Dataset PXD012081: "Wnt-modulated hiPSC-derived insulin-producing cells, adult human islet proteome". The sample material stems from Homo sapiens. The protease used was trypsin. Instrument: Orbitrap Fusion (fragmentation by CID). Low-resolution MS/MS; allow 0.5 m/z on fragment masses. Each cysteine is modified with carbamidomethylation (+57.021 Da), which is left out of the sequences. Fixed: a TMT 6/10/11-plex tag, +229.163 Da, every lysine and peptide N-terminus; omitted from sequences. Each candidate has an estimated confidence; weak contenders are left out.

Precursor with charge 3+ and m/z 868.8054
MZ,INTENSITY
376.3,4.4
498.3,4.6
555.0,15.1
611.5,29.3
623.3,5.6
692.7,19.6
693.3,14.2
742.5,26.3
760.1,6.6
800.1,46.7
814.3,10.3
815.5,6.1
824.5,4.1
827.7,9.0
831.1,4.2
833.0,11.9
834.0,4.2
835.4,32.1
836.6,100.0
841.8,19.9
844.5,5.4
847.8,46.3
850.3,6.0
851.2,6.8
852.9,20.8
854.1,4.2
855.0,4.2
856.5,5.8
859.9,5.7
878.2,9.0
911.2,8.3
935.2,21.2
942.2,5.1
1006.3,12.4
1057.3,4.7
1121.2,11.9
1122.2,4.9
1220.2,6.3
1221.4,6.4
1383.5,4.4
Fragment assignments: 498.3 -> b7²⁺, 555.0 -> b8²⁺, 611.5 -> b9²⁺, 693.3 -> b10²⁺, 742.5 -> b11²⁺, 800.1 -> b12²⁺, 835.4 -> b13²⁺, 852.9 -> y15-H2O²⁺, 855.0 -> b14-H2O²⁺, 878.2 -> y7, 935.2 -> y8, 1006.3 -> y9, 1121.2 -> y10, 1122.2 -> y10 13C, 1220.2 -> y11, 1221.4 -> b9, 1383.5 -> y12
Proposed sequence: RIGQPTLLLYVDAGPETM[Oxidation]TQR - 90%
Mods: oxidation on M18; Theoretical neutral mass: 2603.3944 Da; Bonds covered: 8 of 20; Protein: Adenylate kinase isoenzyme 1 (AK1, P00568); Organism: Homo sapiens; Measured neutral mass: 2603.394 Da; Order not shown by the fragments: R1-L7, P15-R21